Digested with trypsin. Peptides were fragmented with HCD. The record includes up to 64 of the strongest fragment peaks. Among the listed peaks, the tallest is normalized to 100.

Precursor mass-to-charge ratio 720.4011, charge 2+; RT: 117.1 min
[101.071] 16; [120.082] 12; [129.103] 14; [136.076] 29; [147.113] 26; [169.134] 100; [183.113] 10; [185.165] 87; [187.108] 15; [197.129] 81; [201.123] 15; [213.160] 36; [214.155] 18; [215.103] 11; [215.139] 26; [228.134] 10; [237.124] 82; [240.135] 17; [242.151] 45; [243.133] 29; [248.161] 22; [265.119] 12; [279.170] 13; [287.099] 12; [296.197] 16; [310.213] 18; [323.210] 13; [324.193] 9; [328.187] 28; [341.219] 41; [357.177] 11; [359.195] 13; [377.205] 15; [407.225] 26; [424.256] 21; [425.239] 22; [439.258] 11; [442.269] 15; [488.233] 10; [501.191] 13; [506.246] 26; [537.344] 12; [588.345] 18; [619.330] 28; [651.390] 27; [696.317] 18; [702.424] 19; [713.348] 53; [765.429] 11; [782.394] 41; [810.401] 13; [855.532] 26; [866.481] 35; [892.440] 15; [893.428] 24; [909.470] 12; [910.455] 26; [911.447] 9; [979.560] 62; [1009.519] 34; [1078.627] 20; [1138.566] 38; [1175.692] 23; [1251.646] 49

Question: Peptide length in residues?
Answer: Residue count: 12.

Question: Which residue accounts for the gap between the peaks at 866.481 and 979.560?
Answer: The spacing comes out at 113.079. That corresponds to leucine or isoleucine (L/I), residue mass 113.084.

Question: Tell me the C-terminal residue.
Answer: K = lysine.

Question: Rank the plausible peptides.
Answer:
1) TYPVITNPFLFK	high

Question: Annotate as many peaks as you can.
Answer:
120.08  imm F
129.10  y1-H2O
136.08  imm Y
147.11  y1
237.12  a2
265.12  b2
310.21  int. PVI
588.35  y10++
651.39  y5
765.43  y6
866.48  y7
979.56  y8
1078.63  y9
1175.69  y10